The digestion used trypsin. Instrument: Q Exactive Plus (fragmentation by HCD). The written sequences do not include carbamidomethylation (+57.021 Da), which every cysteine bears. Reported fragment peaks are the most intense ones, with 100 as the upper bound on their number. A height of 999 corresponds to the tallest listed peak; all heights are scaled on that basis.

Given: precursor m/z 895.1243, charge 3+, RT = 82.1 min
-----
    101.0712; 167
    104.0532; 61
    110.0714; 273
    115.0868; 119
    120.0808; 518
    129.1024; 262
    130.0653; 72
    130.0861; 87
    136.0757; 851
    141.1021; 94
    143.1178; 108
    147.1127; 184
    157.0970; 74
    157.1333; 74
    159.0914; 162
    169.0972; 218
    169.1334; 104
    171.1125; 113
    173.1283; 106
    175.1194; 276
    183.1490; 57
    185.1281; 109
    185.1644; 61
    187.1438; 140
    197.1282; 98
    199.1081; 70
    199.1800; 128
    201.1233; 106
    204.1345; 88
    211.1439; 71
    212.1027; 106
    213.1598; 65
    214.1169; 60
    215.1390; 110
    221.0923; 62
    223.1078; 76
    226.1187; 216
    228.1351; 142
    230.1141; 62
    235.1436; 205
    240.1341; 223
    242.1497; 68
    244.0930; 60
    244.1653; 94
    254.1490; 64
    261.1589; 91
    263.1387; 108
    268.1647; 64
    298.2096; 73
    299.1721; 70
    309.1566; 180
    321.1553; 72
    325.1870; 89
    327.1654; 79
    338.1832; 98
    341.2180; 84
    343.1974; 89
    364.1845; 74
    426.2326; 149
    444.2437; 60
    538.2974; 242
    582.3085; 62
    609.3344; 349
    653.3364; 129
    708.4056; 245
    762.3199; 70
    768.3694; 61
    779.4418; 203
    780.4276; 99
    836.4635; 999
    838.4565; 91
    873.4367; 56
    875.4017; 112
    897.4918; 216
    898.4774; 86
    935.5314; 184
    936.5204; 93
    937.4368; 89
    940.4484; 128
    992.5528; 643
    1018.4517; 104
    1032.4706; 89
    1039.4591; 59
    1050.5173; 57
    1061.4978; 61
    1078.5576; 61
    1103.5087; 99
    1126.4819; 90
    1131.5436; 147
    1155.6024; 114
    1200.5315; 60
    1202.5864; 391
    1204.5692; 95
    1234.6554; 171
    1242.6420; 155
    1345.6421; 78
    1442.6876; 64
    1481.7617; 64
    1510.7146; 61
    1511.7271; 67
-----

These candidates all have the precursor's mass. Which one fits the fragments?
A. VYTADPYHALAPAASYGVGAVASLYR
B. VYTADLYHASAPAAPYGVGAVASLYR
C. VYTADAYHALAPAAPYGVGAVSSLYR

A

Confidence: 99%
Fragment annotation:
* 836.4635 = y8
* 136.0757 = imm Y
* 992.5528 = y10
* 1202.5864 = b11
* 609.3344 = y5
* 175.1194 = y1
* 110.0714 = imm H
* 129.1024 = GV-CO internal
* 708.4056 = y6
* 538.2974 = y4
* 240.1341 = APA internal
* 169.0972 = AP internal
* 235.1436 = a2
* 779.4418 = y7
* 935.5314 = y9
* 1242.6420 = y12
* 1131.5436 = b10
* 228.1351 = VGA internal
* 653.3364 = PYHALA internal
* 1155.6024 = y11
* 171.1125 = AV internal
* 185.1281 = AL internal
* 143.1178 = AV-CO internal
* 263.1387 = b2
* 201.1233 = SL internal
* 173.1283 = SL-CO internal
* 212.1027 = AAS-H2O internal
* 1018.4517 = b9
* 338.1832 = y2
* 141.1021 = AP-CO internal
* 327.1654 = PAAS internal
* 157.0970 = GV internal
* 364.1845 = b3
* 157.1333 = AL-CO internal
* 321.1553 = y2-NH3
* 299.1721 = GAVA internal
* 242.1497 = AVA internal
* 1511.7271 = b15-H2O iso1
* 1481.7617 = y15
* 230.1141 = AAS internal
* 221.0923 = YG internal
* 1510.7146 = b15-H2O
* 214.1169 = GVG internal